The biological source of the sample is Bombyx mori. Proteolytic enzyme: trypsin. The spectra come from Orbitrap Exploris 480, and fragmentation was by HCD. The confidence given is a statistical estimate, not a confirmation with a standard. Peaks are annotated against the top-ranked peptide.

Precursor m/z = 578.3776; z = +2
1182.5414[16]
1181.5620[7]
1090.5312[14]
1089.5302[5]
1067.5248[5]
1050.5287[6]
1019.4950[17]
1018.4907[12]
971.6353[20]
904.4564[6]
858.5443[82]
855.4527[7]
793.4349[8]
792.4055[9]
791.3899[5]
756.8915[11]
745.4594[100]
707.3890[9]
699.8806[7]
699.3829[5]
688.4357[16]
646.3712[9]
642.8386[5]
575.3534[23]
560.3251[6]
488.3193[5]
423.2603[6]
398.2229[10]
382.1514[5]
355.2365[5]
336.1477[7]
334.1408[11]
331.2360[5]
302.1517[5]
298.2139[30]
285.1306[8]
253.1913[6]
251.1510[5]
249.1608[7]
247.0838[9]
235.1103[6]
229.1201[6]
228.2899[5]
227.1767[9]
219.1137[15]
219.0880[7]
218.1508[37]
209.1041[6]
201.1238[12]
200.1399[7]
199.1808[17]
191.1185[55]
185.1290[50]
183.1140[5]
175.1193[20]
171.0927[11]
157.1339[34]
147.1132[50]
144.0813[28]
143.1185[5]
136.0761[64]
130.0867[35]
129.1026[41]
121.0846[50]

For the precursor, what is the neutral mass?
1154.741 Da, i.e. (m/z − 1.00728) × 2.

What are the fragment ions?
157.13	a2
175.12	y1
185.13	b2
298.21	b3
488.32	y4
575.35	y5
688.44	y6
745.46	y7
858.54	y8
971.64	y9

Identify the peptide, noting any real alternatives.
- ALILGISTVIR	secure, 99%

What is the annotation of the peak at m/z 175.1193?
The peak at m/z 175.1193 is y1: the last residue (R), charge 1+.